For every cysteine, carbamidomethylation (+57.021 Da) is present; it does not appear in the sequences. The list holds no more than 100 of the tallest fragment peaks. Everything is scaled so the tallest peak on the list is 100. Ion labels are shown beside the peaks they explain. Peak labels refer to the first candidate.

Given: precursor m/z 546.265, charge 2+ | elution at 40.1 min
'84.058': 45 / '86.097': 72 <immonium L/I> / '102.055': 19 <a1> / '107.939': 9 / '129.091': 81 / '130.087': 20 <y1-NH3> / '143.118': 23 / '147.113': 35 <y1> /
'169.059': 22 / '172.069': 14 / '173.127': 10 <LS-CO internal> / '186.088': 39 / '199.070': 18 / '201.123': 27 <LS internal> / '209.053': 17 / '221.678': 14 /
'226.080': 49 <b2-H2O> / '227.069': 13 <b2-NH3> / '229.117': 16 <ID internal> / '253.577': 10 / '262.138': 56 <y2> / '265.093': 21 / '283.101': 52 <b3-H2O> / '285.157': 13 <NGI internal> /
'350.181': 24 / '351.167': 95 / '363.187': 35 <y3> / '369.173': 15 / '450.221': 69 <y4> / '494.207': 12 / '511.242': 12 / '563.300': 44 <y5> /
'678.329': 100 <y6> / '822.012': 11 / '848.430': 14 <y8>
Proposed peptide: ENGIDLSTDK
Conf.: near certain
Other contenders: none in contention
Chemical formula: C44H74N12O20; Cleavages seen: 7 of 9; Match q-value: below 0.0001; Protein's organism: Streptococcus pneumoniae; Observed mass: 1090.515 Da

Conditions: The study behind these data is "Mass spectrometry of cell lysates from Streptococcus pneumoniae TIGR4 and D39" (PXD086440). The study's record names Streptococcus pneumoniae TIGR4 and Streptococcus pneumoniae D39. Cell lysates of Streptococcus pneumoniae strains TIGR4, a TIGR4 prp deletion mutant and D39 were fractionated by size-exclusion chromatography to identify an unknown protease. Protein bands from SDS-PAGE of the collected fractions were excised and identified by LC-MS/MS. Recorded for this sample: strain: D39; genotype: wild type; material: cell lysate; extract: size-exclusion fractions 4-5, >10 kDa, SDS-PAGE band. Protein digestion was performed with trypsin. The instrument used was Q Exactive HF.